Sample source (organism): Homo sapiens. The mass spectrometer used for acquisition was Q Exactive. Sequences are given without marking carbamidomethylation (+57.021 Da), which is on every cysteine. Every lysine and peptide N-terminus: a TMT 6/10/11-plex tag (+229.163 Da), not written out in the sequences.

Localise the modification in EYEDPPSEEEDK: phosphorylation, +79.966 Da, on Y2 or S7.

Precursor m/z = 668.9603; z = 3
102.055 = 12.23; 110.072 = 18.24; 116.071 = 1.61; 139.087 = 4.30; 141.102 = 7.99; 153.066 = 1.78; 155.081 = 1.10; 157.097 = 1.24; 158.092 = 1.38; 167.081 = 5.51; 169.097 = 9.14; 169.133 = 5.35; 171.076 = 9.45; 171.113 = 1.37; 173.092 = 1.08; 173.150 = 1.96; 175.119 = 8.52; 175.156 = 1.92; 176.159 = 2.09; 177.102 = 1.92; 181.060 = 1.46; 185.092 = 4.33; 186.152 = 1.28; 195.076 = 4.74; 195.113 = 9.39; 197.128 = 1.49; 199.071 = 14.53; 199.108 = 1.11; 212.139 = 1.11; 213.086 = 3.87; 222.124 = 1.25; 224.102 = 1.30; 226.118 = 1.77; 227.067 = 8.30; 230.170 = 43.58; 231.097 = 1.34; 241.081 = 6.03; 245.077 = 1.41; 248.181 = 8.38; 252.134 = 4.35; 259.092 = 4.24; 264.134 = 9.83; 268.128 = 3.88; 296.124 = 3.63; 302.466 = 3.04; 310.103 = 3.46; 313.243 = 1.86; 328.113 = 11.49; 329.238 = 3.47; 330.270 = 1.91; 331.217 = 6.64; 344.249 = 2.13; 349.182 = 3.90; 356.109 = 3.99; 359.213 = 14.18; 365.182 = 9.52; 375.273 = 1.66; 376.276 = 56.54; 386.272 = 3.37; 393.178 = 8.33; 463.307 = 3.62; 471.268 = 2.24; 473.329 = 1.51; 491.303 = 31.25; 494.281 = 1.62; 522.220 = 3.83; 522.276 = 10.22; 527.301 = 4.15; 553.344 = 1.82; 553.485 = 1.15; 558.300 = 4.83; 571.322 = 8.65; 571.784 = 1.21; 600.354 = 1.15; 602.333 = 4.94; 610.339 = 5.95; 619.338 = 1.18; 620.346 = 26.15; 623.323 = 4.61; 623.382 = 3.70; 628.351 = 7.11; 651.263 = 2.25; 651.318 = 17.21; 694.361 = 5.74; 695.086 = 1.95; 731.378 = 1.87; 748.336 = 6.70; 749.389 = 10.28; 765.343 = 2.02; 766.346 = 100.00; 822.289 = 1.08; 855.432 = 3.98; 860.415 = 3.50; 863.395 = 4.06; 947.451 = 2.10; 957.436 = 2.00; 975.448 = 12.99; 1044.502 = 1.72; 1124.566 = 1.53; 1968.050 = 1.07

S7 fits b2+ at 522.276, b3+ at 651.318 and b4+ at 766.346; the alternative, Y2, fails to. The answer is S7, corresponding to EYEDPPS[Phospho]EEEDK.

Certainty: 0.99
Marked peaks:
102.055	imm. E
185.092	int. DP-CO
195.113	int. PP
213.086	int. DP
227.067	int. ED-H2O
230.170	cleaved tag
231.097	int. EE-CO
241.081	int. EE-H2O
245.077	int. ED
259.092	int. EE
331.217	a1+
359.213	b1+
376.276	y1+
491.303	y2+
494.281	a2+
522.276	b2+
602.333	y3-H2O+
620.346	y3+
623.323	a3+
651.318	b3+
731.378	y4-H2O+
748.336	b4-H2O+
749.389	y4+
766.346	b4+
860.415	y5-H2O+
863.395	b5+
947.451	y6-H3PO4+
1044.502	y7-H3PO4+